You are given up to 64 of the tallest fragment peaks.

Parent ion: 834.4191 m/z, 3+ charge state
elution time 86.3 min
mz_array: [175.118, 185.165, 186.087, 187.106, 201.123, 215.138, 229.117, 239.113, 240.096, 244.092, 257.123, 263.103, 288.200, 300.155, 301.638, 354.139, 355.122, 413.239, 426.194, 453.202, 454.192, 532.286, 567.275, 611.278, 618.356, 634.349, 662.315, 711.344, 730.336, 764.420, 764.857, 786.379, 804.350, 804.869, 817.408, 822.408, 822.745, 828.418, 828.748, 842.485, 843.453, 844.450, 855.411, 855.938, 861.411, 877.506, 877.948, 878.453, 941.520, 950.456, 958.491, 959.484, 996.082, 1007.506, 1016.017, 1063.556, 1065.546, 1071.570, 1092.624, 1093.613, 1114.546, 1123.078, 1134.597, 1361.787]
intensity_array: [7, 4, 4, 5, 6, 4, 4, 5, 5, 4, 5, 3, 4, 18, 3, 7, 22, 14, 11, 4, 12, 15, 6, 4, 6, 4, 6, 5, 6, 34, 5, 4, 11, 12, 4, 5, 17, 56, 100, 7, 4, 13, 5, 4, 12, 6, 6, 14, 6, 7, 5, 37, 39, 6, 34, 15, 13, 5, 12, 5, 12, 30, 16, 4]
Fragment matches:
ion	m/z
y1	175.118
y2	288.200
y6	764.420
y7	877.506
y9	1063.556
y9++	532.286
y10	1134.597
y13++	764.857
y15++	877.948
y16++	959.484
y17++	1016.017
y18++	1065.546
y19++	1123.078
b2	257.123
y16-H2O++	950.456
y17-NH3++	1007.506
y19-NH3++	1114.546
b2-H2O	239.113
b2-NH3	240.096
b3-H2O	354.139
b3-NH3	355.122
b4-H2O	453.202
b4-NH3	454.192
b5-NH3	567.275
b6-NH3	730.336
precursor-H2O+++	828.418
precursor-NH3+++	828.748
internal QD	244.092
internal GEL	300.155
Leading candidate: QQDVIYLLENIAGELPNQHLR with a calcium ion in place of two protons (+37.947 Da); the site is not settled
Estimated confidence: fairly high
Protein match: Uncharacterized protein (A0A7M7G0T6)
Neutral mass: 2500.235 Da

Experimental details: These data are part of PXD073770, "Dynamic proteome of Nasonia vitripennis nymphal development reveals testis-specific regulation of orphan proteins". Derived from Nasonia vitripennis. Enzyme used for proteolysis: trypsin. Source instrument: Q Exactive HF.